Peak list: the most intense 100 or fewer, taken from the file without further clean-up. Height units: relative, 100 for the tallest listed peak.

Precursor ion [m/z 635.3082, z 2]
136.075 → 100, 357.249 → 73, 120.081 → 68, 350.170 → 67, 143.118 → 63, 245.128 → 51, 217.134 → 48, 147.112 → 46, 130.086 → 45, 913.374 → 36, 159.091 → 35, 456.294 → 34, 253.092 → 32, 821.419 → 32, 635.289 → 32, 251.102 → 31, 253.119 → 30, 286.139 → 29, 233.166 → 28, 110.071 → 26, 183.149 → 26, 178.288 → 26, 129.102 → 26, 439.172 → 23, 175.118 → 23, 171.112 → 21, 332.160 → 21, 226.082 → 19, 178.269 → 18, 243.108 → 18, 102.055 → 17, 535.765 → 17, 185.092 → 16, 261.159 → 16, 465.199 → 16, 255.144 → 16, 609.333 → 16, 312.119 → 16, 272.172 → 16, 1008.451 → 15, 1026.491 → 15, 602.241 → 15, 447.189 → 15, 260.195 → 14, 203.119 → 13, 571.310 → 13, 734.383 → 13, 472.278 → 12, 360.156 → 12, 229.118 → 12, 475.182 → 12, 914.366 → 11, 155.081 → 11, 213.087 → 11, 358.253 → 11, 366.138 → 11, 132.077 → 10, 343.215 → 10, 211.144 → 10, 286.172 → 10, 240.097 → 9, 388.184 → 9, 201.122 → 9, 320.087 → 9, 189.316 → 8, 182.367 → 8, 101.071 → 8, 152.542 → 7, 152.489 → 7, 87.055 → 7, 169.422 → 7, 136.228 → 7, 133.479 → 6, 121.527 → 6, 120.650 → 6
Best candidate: GLDYSYDLAPR, 99%
Modifications: none
Chemical formula: C57H84N14O19
Error: -1.5 ppm
Share of listed intensity explained: 22%
Backbone bonds with an ion: 9 of 10
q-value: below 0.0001
Source protein: Phospholipase B-like 1 (PLBD1, Q6P4A8)
Organism: Homo sapiens
Measured neutral mass: 1268.602 Da
Peptide ends: one end was not made by the enzyme
Stretches of unproven order: G1-L2
Peak annotations: immonium Y 136.08, a2 143.12, y4 456.29, y7 821.42, b3 286.14, y1 175.12, b2 171.11, y2-NH3 255.14, y2 272.17, y5 571.31, y6 734.38, y3 343.22

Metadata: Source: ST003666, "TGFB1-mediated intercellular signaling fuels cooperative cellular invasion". Derived from Homo sapiens. Sample details: material: conditioned medium; strain: follower subpopulation. enzyme=trypsin. Acquisition: HCD on Thermo Orbitrap Fusion Lumos Tribrid.